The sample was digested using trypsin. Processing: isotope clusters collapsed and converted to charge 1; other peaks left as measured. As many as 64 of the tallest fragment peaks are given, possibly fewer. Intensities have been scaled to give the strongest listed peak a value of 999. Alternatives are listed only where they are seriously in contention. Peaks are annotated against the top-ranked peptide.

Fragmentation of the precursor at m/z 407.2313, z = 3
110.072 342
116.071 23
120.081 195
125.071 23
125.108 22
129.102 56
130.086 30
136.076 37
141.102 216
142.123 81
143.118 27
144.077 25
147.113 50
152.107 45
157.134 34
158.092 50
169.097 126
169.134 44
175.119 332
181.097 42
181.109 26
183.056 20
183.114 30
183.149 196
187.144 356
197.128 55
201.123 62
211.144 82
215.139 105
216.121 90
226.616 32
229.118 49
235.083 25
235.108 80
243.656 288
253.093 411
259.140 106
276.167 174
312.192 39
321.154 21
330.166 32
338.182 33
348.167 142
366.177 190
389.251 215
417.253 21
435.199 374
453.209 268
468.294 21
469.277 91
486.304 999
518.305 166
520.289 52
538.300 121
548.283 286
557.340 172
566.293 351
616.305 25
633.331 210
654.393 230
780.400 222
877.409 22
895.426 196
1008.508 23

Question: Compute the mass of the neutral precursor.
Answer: 1218.672 Da, i.e. (m/z − 1.00728) × 3.

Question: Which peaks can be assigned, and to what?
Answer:
  110.072 immonium H
  141.102 internal PA-28
  158.092 y1-17
  169.097 internal PA
  175.119 y1
  183.114 internal IS-18
  183.149 internal LP-28
  187.144 internal IT-28
  197.128 internal IT-18
  201.123 internal IS
  211.144 internal LP
  215.139 internal IT
  229.118 internal DI
  235.083 b2-18
  243.656 y4^2+
  253.093 b2
  259.140 y2-17
  276.167 y2
  312.192 internal PIT
  338.182 a3
  348.167 b3-18
  366.177 b3
  389.251 y3
  435.199 b4-18
  453.209 b4
  468.294 y4-18
  469.277 y4-17
  486.304 y4
  538.300 a5
  548.283 b5-18
  557.340 y5
  566.293 b5
  654.393 y6

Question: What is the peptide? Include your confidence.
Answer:
1) HDISLPAPITR	0.99

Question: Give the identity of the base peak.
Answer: The peak at m/z 486.304 is y4: the last 4 residues (PITR), charge 1+.

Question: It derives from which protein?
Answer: Elongator complex protein 1 (SFRICE_005014, A0A2H1VLT3, Spodoptera frugiperda), residues 1005 to 1015 (other genes whose proteins hold it: 1).

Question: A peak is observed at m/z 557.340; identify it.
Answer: The identity of the m/z 557.340 peak is y5: the last 5 residues (APITR), charge 1+.

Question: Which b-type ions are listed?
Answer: b2, b3, b4 and b5.